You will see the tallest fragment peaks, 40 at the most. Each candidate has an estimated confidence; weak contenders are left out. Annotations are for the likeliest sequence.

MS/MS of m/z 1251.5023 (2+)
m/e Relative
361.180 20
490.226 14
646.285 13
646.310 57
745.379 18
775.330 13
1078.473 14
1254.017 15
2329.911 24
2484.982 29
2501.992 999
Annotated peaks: 361.180 y(3)+ +DAR | 490.226 y(4)+ +E | 646.310 y(6)+ +GV | 745.379 y(7)+ +V | 2329.911 y(22)+ | 646.285 b(6)+ | 775.330 b(7)+ +E | 2501.992 prec+
Putative IDs:
* TAALEC[+57.0215]EMC[+57.0215]GGGTSGC[+57.0215]DVGVEDAR [90%]
Chemical formula: C95H156N30O41S4
Calculated mass: 2500.9927 Da
Error: -1.1 ppm
Matched intensity: 95%
Bonds covered: 7 of 23
Protein match: Deoxyribonuclease-2-alpha (LOC106581956, A0A1S3NXA0)
Position in protein: 386-409
Order not shown by the fragments: T1-A2, A3-C6, M8-D17, G19-V20, D22-R24

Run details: Digestion was done with trypsin. Acquisition was done on timsTOF Pro.